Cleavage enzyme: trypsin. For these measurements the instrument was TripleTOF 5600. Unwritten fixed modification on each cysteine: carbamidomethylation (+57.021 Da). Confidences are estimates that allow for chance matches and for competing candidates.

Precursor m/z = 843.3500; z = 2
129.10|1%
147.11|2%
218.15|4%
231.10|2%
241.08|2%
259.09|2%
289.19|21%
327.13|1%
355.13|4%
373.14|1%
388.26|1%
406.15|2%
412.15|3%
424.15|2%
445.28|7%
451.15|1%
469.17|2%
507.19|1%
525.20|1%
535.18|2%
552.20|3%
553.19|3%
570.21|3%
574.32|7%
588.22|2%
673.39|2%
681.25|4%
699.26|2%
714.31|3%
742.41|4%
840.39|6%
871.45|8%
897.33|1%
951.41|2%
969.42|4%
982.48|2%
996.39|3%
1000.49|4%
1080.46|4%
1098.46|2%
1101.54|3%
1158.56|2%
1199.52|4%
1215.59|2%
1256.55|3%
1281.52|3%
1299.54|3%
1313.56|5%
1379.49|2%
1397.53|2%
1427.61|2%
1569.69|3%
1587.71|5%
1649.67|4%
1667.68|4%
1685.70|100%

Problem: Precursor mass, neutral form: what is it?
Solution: 1684.685 Da; that is (m/z − 1.00728) times 2.

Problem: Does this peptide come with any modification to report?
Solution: Yes. Present: phosphorylation on S9.

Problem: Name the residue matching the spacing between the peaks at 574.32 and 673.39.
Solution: It works out to 99.07, which fits valine (V) (residue mass 99.07).

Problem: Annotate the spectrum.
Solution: [(129.10, "y1-18"), (147.11, "y1"), (218.15, "y2"), (231.10, "a2"), (241.08, "b2-18"), (259.09, "b2"), (289.19, "y3"), (355.13, "b3-18"), (373.14, "b3"), (388.26, "y4"), (412.15, "b4-18"), (445.28, "y5"), (469.17, "b5-18"), (570.21, "b6-18"), (574.32, "y6"), (588.22, "b6"), (673.39, "y7"), (699.26, "b7-18"), (714.31, "y14^2"), (742.41, "y8-98"), (840.39, "y8"), (871.45, "y9-98"), (951.41, "y9-18"), (969.42, "y9"), (1000.49, "y10-98"), (1080.46, "y10-18"), (1098.46, "y10"), (1101.54, "y11-98"), (1158.56, "y12-98"), (1199.52, "y11"), (1215.59, "y13-98"), (1256.55, "y12"), (1299.54, "b13-98"), (1313.56, "y13"), (1379.49, "b13-18"), (1397.53, "b13"), (1427.61, "y14"), (1685.70, "parent")]

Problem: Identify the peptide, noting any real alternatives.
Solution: EENGGTEES[Phospho]VEGVAAK
How sure: 99%

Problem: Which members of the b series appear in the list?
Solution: b2, b3, b6 and b13.

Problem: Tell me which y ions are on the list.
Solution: y1, y2, y3, y4, y5, y6, y7, y8, y9, y10, y11, y12, y13 and y14.

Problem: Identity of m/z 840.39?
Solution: The ion at m/z 840.39 is y8, corresponding to the last 8 residues (SVEGVAAK), charge 1+.

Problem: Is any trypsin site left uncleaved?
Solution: None.